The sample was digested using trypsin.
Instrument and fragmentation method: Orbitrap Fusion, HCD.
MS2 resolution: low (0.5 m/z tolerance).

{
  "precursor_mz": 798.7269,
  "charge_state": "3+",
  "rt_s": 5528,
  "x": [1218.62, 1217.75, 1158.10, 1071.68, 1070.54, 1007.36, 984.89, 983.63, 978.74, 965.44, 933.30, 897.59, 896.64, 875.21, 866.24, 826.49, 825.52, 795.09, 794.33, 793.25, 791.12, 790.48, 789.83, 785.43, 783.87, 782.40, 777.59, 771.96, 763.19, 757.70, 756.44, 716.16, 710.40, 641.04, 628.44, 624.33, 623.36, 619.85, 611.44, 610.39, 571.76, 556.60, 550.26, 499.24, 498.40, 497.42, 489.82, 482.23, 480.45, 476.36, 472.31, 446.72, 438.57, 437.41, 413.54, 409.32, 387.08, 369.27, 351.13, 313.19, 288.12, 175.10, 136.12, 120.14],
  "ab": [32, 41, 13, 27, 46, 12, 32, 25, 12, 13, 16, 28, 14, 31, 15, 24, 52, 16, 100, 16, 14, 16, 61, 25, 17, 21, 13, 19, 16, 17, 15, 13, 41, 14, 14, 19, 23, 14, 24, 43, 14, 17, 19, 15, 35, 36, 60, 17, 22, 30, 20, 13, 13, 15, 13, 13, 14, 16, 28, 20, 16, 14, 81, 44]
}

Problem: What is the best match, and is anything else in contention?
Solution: QTITALPTTSYFSSADSFGMIR
Certainty: near certain, 99%

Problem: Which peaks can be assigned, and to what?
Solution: [(120.14, "immonium F"), (136.12, "immonium Y"), (175.10, "y1"), (288.12, "y2"), (476.36, "y4"), (497.42, "b5-H2O"), (610.39, "b6-H2O"), (623.36, "y5"), (628.44, "b6"), (710.40, "y6"), (825.52, "y7"), (896.64, "y8"), (983.63, "y9"), (1070.54, "y10"), (1071.68, "y10 isotope"), (1217.75, "y11"), (1218.62, "y11 isotope")]

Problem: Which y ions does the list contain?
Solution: y1, y2, y4, y5, y6, y7, y8, y9, y10 and y11.

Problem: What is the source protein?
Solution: Succinyl-CoA--3-ketoacid-CoA transferase (BK022_24680, A0A1S1P0B2), residues 72 to 93; the same sequence is also encoded elsewhere (other genes: 1).

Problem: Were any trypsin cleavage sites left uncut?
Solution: The peptide contains none.

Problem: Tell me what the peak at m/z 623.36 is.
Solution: m/z 623.36 represents y5, namely the last 5 residues (FGMIR), charge 1+.